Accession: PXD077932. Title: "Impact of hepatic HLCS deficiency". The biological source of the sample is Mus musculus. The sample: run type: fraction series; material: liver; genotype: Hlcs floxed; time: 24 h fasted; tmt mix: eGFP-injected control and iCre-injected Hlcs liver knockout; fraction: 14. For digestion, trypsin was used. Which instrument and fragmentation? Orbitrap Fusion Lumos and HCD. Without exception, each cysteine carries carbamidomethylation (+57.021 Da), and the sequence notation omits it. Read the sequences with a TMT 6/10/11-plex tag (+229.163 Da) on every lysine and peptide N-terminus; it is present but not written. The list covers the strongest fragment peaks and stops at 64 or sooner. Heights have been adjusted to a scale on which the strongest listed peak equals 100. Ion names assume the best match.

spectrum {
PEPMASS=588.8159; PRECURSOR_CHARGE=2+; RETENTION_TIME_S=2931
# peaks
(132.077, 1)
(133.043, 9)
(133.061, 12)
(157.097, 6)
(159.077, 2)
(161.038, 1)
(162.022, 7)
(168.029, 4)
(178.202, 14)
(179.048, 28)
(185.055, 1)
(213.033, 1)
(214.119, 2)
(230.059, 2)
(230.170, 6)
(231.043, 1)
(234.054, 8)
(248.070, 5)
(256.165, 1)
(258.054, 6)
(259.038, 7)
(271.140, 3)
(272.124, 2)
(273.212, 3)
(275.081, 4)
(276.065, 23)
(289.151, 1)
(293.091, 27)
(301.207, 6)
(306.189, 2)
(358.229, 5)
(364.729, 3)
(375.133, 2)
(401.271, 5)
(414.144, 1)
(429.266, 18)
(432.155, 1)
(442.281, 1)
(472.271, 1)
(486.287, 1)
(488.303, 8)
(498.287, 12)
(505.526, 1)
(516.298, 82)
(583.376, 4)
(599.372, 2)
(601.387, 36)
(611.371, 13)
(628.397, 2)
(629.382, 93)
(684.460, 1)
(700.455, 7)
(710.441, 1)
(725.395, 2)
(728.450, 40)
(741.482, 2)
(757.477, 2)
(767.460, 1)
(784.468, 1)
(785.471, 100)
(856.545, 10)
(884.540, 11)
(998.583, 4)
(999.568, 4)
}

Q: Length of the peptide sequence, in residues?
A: Number of residues: 10.

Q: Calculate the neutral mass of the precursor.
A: It is 1175.617 Da, since (m/z − 1.00728) × 2 gives that value.

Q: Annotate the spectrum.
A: 785.471 -> b7; 629.382 -> b5; 516.298 -> b4; 728.450 -> b6; 601.387 -> a5; 179.048 -> y1; 293.091 -> y2; 276.065 -> y2-NH3; 429.266 -> b3; 611.371 -> b5-H2O; 498.287 -> b4-H2O; 884.540 -> b8; 856.545 -> a8; 133.043 -> immonium C(cam); 488.303 -> a4; 700.455 -> a6; 230.170 -> tag ion; 301.207 -> b1; 157.097 -> int(VG); 358.229 -> b2; 401.271 -> a3; 275.081 -> y2-H2O; 998.583 -> b9; 271.140 -> int(GVN); 273.212 -> a1; 757.477 -> a7; 214.119 -> int(VN); 159.077 -> int(AS); 375.133 -> y3-NH3; 767.460 -> b7-H2O; 161.038 -> y1-H2O; 432.155 -> y4-NH3; 710.441 -> b6-H2O; 256.165 -> int(VGV)

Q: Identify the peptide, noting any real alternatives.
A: AGASIVGVNC [near certain, 99%]

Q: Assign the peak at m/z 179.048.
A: That peak, m/z 179.048, is y1: the last residue (C), charge 1+.